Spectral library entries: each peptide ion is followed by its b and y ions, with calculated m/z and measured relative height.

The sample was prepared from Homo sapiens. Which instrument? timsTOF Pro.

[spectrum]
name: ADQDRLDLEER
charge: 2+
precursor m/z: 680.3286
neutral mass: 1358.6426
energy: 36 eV
Mass       I          annotation
304.162    100        y2
430.157    98         b4
433.204    58         y3
546.288    88         y4
586.258    88         b5
661.315    76         y5
774.399    61         y6
814.369    79         b7
927.453    31         b8
1056.496   49         b9

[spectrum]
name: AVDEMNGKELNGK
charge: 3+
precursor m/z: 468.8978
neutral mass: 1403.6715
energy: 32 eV
Mass       I          annotation
286.140    95         b3
415.182    73         b4
431.261    88         y4
560.304    99         y5
617.790    90         y11(2+)
688.399    54         y6
745.420    100        y7
990.504    10         y9

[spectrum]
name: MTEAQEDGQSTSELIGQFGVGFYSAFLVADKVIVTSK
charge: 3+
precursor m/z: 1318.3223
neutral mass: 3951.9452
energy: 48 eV
Mass       I          annotation
335.193    89         y3
739.435    51         y14(2+)
805.303    86         b7
990.383    16         b9
1077.415   100        b10
1178.463   48         b11
1344.736   70         y25(2+)

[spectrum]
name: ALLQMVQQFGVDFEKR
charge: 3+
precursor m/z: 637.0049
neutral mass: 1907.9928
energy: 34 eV
Mass       I          annotation
432.257    56         y3
563.288    98         y9(2+)
579.325    100        y4
627.317    57         y10(2+)
656.380    68         b6
676.852    70         y11(2+)
694.352    25         y5
793.420    87         y6
806.401    90         y13(2+)
850.442    15         y7
912.497    55         b8
997.510    43         y8
1125.569   51         y9

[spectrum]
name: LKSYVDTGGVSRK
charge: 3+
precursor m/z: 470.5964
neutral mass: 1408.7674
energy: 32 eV
Mass       I          annotation
390.246    54         y3
461.237    82         b9(2+)
489.314    75         y4
546.336    29         y5
603.357    41         y6
704.405    64         y7
706.377    43         b6
819.432    100        y8
918.500    65         y9
1168.596   21         y11

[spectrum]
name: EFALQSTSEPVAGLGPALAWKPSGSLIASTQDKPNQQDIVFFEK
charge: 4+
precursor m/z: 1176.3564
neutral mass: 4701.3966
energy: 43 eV
Mass       I          annotation
348.155    78         b3
589.298    100        b5
669.361    43         y5
676.330    50         b6
864.410    9          b8
962.476    56         y16(2+)
993.452    8          b9
1241.634   61         b25(2+)
1524.295   67         y27(2+)